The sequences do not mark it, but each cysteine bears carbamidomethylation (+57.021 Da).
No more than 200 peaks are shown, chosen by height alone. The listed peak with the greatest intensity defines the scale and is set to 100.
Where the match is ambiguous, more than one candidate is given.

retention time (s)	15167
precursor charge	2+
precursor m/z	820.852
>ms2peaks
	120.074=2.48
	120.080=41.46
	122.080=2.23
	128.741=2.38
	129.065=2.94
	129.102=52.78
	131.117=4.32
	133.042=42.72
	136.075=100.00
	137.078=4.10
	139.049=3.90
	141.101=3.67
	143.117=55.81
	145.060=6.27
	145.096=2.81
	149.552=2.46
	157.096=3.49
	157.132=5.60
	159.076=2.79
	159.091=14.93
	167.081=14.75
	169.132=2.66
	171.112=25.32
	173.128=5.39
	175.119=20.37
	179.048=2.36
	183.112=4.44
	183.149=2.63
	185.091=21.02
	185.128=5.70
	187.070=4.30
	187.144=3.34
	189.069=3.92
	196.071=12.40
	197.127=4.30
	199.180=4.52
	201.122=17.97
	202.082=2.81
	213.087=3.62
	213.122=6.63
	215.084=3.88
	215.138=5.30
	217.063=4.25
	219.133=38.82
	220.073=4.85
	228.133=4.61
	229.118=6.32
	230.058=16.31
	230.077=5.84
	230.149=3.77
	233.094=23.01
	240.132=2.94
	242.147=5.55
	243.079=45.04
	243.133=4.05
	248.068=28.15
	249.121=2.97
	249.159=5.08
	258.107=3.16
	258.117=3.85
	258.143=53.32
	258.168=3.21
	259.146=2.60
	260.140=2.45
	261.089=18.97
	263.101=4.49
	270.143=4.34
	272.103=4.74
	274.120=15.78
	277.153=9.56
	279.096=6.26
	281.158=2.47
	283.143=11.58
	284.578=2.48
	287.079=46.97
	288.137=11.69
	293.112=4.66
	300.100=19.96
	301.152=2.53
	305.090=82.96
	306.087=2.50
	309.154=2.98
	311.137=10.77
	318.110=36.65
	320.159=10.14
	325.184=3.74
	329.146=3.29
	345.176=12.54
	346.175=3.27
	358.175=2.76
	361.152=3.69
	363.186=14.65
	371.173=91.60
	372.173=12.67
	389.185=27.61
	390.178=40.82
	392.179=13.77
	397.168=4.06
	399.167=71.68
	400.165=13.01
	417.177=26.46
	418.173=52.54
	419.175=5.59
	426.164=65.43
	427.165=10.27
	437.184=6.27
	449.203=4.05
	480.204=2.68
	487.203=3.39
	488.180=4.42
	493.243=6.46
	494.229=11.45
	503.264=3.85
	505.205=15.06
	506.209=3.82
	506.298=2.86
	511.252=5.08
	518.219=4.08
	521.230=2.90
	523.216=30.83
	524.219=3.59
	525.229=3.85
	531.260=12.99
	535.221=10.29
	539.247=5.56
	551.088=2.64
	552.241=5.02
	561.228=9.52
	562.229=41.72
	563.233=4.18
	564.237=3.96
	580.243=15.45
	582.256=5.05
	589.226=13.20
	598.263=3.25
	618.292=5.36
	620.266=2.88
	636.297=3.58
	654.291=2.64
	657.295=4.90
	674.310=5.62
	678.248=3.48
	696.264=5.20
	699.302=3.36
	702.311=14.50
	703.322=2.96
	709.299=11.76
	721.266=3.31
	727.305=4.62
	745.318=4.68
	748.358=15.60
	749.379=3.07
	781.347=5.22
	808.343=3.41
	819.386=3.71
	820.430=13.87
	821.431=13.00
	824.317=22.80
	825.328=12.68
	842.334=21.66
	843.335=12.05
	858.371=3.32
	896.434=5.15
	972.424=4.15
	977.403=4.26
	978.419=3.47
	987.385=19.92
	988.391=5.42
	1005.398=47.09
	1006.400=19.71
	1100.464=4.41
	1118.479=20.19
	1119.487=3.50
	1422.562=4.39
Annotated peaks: F immonium (120.080), int. GV-CO (129.102), C(cam) immonium (133.042), Y immonium (136.075), Y immonium 13C (137.078), int. GL-CO (143.117), int. SG (145.060), int. GV (157.096), int. GL (171.112), int. MG (189.069), y2-H2O (201.122), y2 (219.133), int. CS-CO (220.073), int. CS-H2O (230.058), a2 (233.094), b2-H2O (243.079), int. CS (248.068), int. YI-CO (249.159), y3-H2O (258.143), y3-H2O 13C (259.146), b2 (261.089), int. FD (263.101), int. IC (274.120), int. YI (277.153), int. DY (279.096), int. YF-CO (283.143), int. CSG-H2O (287.079), int. MGV (288.137), b3-H2O (300.100), int. CSG (305.090), int. YF (311.137), b3 (318.110), int. GVY (320.159), y4-H2O (345.176), int. ICS (361.152), y4 (363.186), a4 (389.185), int. DYI (392.179), b4-H2O (399.167), b4 (417.177), int. ICSG (418.173), int. ICSG 13C (419.175), int. YFD (426.164), int. YFD 13C (427.165), int. YIC (437.184), y5-H2O (505.205), y5-H2O 13C (506.209), y5 (523.216), y5 13C (524.219), int. VYFD (525.229), int. FDYI (539.247), a5 (552.241), b5-H2O (562.229), b5-H2O 13C (563.233), b5 (580.243), int. YFDY (589.226), y6-H2O (618.292), y6 (636.297), b6-H2O (709.299), b6 (727.305), y7-H2O (781.347), b7-H2O (824.317), b7 (842.334), b7 13C (843.335), a8 (977.403), b8-H2O (987.385), b8-H2O 13C (988.391), b8 (1005.398), b8 13C (1006.400), b9-H2O (1100.464), b9 (1118.479), b9 13C (1119.487), b12 (1422.562)
Best hit: EMGVYFDYICSGLS
Confidence: 99%
Lower-ranked matches: none found
PTMs: only the fixed ones
Theoretical neutral mass: 1639.6898 Da
Bonds covered: 10 of 13
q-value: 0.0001
Precursor neutral mass: 1639.689 Da
Residues the ladder does not order: E1-M2, S11-G12, L13-S14

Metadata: Digestion protease: trypsin. Instrument: Q Exactive; fragmentation: HCD.